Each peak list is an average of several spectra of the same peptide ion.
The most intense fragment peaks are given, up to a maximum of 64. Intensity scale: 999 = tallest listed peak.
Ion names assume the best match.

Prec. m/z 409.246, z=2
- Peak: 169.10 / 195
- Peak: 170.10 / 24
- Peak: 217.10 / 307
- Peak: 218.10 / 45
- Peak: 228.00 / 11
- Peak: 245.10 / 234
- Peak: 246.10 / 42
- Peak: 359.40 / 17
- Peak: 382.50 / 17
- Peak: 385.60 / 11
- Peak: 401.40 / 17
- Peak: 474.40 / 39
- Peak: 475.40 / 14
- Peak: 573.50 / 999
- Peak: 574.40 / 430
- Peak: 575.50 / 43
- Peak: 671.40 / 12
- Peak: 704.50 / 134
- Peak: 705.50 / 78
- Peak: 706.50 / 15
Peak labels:
573.50: y5+
574.40: y5+ isotope
217.10: a2+
245.10: b2+
704.50: y6+
705.50: y6+ isotope
474.40: y4+
359.40: y3+
475.40: y4+ isotope
Call: IMVDIVK - 0.99
Modifications: none
Chemical formula: C37H68N8O10S
Calculated mass: 816.4779 Da
Bond coverage: 4 of 6
Protein's organism: Rattus norvegicus
Stretches of unproven order: I5-K7

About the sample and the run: The sample was obtained from Rattus norvegicus. Fragmentation: CID. Expect fragment mass errors of up to 0.5 m/z.